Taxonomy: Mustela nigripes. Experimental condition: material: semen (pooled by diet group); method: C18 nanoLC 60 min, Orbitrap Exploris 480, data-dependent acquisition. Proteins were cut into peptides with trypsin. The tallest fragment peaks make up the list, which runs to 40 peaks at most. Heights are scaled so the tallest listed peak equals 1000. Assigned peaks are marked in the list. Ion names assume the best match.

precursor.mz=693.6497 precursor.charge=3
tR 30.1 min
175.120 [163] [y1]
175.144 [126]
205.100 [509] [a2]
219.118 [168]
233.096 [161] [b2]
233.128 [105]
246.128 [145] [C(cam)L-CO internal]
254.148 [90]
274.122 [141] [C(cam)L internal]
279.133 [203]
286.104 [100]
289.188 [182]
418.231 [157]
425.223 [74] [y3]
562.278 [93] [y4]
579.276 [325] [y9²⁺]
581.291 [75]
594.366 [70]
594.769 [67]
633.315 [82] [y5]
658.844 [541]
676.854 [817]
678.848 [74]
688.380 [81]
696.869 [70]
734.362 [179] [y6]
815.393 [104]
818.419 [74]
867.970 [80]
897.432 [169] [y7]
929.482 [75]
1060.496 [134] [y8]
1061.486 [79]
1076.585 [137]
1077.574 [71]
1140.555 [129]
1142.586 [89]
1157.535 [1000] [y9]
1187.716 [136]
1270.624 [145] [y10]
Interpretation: TMSSEC(cam)LLPYYTAHSYR (99%)
Modifications: carbamidomethylation on C6 | Calculated monoisotopic mass: 2077.9237 Da | Precursor mass error: +1.7 ppm | Matched intensity: 46% | Bond coverage: 10 of 16 | Protein: Family with sequence similarity 71 member B (GARIN3, M3YPY4) | Residues: 4-20 | Measured neutral mass: 2077.927 Da | Order not shown by the fragments: T1-M2, S3-L7, S15-Y16